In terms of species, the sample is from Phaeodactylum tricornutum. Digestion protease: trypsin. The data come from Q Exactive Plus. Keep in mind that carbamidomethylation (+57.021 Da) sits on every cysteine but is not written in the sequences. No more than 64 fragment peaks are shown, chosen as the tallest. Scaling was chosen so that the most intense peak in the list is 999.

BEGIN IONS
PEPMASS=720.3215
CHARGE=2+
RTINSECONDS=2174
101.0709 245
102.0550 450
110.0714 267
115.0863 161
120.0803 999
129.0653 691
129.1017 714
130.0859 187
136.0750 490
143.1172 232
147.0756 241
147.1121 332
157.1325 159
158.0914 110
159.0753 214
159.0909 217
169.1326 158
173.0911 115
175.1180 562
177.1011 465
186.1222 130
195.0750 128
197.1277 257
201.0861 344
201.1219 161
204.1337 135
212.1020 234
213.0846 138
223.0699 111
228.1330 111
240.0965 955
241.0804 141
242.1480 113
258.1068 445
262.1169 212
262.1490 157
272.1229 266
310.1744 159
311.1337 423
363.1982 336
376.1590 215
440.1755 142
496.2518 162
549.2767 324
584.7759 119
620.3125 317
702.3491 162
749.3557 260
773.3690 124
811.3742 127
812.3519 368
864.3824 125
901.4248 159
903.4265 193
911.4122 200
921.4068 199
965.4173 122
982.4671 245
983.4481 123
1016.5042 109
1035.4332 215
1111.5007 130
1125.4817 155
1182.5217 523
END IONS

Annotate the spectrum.
147.11: y1, 310.17: y2, 496.25: y3, 812.35: y6, 911.41: y7, 982.47: y8, 1111.50: y9, 1182.52: y10, 258.11: b2, 129.10: y1-H2O, 130.09: y1-NH3, 965.42: y8-NH3, 240.10: b2-H2O, 241.08: b2-NH3, 311.13: b3-H2O, 440.18: b4-H2O, 102.06: a1, 272.12: int AEA, 101.07: imm(Q), 136.08: imm(Y), 159.09: imm(W)

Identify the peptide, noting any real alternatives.
EQAEAVSNDWYK
Est. probability: 0.90
Competing matches: nothing close